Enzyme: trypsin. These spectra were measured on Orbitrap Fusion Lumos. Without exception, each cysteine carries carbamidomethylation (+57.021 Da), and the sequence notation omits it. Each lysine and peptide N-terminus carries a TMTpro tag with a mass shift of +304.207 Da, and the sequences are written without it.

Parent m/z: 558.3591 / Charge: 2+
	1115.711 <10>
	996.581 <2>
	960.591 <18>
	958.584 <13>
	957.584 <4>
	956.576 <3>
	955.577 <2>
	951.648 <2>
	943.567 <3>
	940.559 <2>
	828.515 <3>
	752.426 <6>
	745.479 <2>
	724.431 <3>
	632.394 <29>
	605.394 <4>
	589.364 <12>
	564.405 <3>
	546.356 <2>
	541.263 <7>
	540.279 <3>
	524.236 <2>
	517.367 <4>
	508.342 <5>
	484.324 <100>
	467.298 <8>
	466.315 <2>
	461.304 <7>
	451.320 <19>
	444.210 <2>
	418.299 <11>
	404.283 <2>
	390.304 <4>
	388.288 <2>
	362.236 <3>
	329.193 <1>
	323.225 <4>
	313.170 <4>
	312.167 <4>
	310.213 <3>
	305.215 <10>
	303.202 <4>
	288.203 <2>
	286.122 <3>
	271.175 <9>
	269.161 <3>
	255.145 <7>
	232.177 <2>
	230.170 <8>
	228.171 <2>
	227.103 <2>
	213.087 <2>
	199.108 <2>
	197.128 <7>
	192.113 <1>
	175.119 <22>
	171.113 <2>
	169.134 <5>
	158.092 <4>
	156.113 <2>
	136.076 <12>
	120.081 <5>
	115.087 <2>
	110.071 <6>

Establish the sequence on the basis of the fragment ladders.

Precursor neutral mass is 1114.704 Da (m/z 558.3591, charge state 2+).

y series | from C-terminus | start H2O + H+ (19.018):
y1 175.119: +156.101 = R
y2 288.203: +113.084 = L/I
y4 484.324: +196.121 = possibly P + V (order not shown)
Beyond the last y ion, up to the whole peptide (MH+): 631.39 = a gap, left open

The b ladder begins at 1.007 (a proton) and is read from the N-terminus:
b1 418.299: +417.292 = L/I with the terminal +304.21
b2 517.367: +99.068 = V
b3 632.394: +115.027 = D
b5 828.515: +196.121 = possibly P + V (order not shown)
Delta (MH+ - H2O - last b): 269.19 = possibly L/I + R (order not shown)

Combined: LVD[196.121]LR. These steps give only the mass of each gap. L stands for leucine or isoleucine, which have the same mass.

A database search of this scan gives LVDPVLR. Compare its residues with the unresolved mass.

196.121 Da is PV, whose residues add up to 196.121.
Total: 1114.703 Da calculated, 1114.704 Da from the precursor.

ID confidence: 0.90
Marked peaks:
175.119  y1
288.203  y2
484.324  y4
418.299  b1
517.367  b2
632.394  b3
828.515  b5
158.092  y1-NH3
271.175  y2-NH3
466.315  y4-H2O
467.298  y4-NH3
390.304  a1
1115.711  p
169.134  internal PV-CO
197.128  internal PV
213.087  internal DP
310.213  internal PVL
305.215  intact tag